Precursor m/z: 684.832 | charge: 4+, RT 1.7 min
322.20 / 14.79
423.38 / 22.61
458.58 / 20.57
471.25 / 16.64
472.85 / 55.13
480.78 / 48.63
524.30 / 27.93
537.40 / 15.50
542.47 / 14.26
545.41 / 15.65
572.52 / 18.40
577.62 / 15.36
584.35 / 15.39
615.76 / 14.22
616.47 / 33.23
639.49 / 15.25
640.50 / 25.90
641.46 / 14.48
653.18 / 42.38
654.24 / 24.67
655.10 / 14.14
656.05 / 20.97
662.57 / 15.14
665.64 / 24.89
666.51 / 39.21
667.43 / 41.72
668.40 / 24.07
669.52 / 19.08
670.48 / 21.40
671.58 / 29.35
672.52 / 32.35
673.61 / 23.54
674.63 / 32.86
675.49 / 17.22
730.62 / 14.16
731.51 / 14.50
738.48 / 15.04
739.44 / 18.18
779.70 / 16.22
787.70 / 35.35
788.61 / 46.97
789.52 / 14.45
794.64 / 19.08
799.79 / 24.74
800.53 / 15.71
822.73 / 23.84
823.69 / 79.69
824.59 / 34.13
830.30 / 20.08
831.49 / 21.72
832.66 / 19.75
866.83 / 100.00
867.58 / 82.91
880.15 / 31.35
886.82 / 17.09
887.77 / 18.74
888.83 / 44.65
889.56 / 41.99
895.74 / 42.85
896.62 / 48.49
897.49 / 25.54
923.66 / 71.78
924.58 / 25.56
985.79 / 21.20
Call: AHYVLM[Dioxidation]NVEAPQEVIDELETTFR (leaning)
Measured neutral mass: 2735.299 Da
What each peak is: 322.20: y2, 423.38: y3, 524.30: y4, 653.18: y5, 888.83: y15(2+), 471.25: b4, 584.35: b5, 480.78: b8(2+), 545.41: b9(2+)

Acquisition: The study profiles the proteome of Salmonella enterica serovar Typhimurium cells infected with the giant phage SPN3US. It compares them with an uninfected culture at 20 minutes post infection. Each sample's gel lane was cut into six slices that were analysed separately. Proteins were cut into peptides with trypsin. Instrument | LTQ Orbitrap Velos. Expect fragment mass errors of up to 0.5 m/z.